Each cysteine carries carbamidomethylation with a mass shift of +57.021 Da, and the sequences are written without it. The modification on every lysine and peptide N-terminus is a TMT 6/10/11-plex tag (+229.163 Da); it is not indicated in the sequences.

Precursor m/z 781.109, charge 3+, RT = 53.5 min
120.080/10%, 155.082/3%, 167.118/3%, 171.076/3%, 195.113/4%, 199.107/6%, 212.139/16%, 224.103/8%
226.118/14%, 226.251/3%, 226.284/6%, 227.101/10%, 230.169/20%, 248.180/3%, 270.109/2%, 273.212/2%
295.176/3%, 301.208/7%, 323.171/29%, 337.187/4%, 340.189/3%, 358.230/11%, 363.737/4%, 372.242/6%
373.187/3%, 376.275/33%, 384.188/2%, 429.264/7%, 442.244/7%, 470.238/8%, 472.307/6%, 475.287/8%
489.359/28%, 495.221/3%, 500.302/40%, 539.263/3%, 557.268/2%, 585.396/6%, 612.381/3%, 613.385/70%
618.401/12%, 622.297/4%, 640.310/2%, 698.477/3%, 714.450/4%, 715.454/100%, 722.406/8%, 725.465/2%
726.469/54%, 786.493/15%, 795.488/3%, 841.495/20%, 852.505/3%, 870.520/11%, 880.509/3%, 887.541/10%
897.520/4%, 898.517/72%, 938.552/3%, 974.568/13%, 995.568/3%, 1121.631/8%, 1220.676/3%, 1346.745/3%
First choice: AAGALLN(deam)GPPQFSTAPEIK
Probability: 99%
Not ruled out: none
Elemental formula: C101[13C]8H175N23[15N]2O31
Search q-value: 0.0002
Neutral mass: 2340.305 Da
Stretches of unproven order: P10-Q11
Peak assignments: 120.080 [imm F]; 155.082 [GP internal]; 167.118 [PP-CO internal]; 195.113 [PP internal]; 199.107 [PE-CO internal]; 226.118 [PQ internal]; 227.101 [PE internal]; 230.169 [whole tag]; 270.109 [N(deam)GP internal]; 273.212 [a1]; 301.208 [b1]; 323.171 [PPQ internal]; 358.230 [y4²⁺]; 372.242 [b2]; 373.187 [PQF internal]; 376.275 [y1]; 429.264 [b3]; 470.238 [PPQF internal]; 472.307 [a4]; 489.359 [y2]; 500.302 [b4]; 557.268 [PPQFS internal]; 613.385 [b5]; 618.401 [y3]; 698.477 [a6]; 715.454 [y4]; 722.406 [y11²⁺]; 726.469 [b6]; 786.493 [y5]; 841.495 [b7]; 870.520 [a8]; 880.509 [b8-H2O]; 887.541 [y6]; 898.517 [b8]; 974.568 [y7]; 995.568 [b9]; 1121.631 [y8]; 1220.676 [b11]; 1346.745 [y10]

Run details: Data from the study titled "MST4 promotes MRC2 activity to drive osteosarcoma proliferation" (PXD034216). The sample is from Homo sapiens. Conditions of this sample: strain: SaOS-2; material: osteosarcoma cells; tmt mix: MST4 overexpression and empty vector control, three replicates each. The proteins were cleaved with trypsin. Recorded with HCD fragmentation (instrument: Orbitrap Fusion).